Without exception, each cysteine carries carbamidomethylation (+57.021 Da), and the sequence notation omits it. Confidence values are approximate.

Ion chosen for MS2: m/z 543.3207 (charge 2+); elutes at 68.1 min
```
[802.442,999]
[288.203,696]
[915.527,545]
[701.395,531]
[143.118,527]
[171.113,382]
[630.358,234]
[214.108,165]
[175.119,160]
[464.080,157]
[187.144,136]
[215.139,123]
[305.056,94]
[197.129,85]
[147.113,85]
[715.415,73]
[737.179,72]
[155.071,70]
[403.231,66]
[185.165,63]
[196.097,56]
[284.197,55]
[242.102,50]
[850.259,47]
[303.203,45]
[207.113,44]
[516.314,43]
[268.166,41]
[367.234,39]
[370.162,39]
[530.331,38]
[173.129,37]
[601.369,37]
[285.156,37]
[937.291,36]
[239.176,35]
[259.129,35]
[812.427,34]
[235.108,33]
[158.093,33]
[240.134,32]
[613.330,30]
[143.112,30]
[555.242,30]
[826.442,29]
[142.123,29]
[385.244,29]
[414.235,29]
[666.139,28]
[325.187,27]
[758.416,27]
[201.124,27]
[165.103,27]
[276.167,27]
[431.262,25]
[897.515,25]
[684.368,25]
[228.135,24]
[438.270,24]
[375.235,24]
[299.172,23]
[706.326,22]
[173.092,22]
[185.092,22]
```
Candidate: AVITANLDIR
ID confidence: almost certain
Theoretical neutral mass: 1084.6241 Da
Precursor error: +2.6 ppm
Share of listed intensity explained: 72%
Bond coverage: 8 of 9
Protein match: Neural cell adhesion molecule L1-like protein (Chl1, P70232)
Peak assignments: y7 = 802.442; y2 = 288.203; y8 = 915.527; y6 = 701.395; a2 = 143.118; b2 = 171.113; y5 = 630.358; y1 = 175.119; internal IT-CO = 187.144; internal IT = 215.139; internal IT-H2O = 197.129; y3 = 403.231; b3 = 284.197; y4 = 516.314; b4-H2O = 367.234; y1-NH3 = 158.093; y5-NH3 = 613.330; b4 = 385.244; y8-H2O = 897.515; y6-NH3 = 684.368; internal NL = 228.135; b5-H2O = 438.270; internal ANL = 299.172; internal TA = 173.092

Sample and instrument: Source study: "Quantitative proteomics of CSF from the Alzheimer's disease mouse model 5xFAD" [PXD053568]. organism=Mus musculus. The study tests how amyloid pathology in the 5xFAD Alzheimer's disease mouse model changes the cerebrospinal fluid proteome, using an improved CSF collection method. CSF from 7-month-old 5xFAD mice and wild-type littermates (n = 5 each) was analysed by label-free LC-MS/MS with both data-dependent and data-independent acquisition. Protease used: trypsin. Instrument used: Q Exactive HF. Fragmentation used: HCD.